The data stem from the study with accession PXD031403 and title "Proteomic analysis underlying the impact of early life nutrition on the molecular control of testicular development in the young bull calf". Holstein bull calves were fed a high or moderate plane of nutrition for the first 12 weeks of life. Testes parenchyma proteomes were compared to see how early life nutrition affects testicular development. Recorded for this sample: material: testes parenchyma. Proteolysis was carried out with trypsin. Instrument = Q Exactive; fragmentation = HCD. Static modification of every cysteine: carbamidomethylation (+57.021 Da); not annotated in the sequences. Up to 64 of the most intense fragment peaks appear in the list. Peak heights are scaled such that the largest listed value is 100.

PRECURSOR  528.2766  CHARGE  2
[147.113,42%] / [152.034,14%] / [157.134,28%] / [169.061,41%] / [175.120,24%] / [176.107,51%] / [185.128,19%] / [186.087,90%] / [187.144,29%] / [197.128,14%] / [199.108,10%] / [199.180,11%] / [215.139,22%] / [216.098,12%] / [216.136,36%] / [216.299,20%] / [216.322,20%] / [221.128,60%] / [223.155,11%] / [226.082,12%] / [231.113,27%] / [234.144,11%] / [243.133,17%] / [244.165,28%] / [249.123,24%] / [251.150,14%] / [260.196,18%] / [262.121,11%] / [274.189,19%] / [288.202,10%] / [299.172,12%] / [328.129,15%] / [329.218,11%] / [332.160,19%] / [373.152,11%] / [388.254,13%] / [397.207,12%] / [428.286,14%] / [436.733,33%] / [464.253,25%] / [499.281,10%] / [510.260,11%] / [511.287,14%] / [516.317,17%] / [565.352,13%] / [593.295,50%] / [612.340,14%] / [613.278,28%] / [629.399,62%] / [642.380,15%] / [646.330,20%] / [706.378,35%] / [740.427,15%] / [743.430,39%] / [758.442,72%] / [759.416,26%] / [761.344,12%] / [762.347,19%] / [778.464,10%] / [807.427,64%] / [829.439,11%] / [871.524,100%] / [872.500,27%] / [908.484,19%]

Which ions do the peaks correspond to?
- y1 +K, 147.113
- y2 +L, 260.196
- y4 +GM[Oxidation], 464.253
- y5 +E, 593.295
- y6 +L, 706.378
- y7 +T, 807.427
- b2 +FT, 249.123
- y6-CH4SO, 642.380
- y7-CH4SO, 743.430
- b2-H2O, 231.113
- b3-H2O, 332.160
- a2, 221.128

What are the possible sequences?
FTTLEGM[Oxidation]LK 99%

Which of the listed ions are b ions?
b2.

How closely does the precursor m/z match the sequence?
m/z calculated: 528.2757. Resulting error: +1.7 ppm.

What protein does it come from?
Zinc finger protein ZPR1 (ZNF259, Q2TBX0), residues 351 to 359; number of other genes with the same peptide: 1.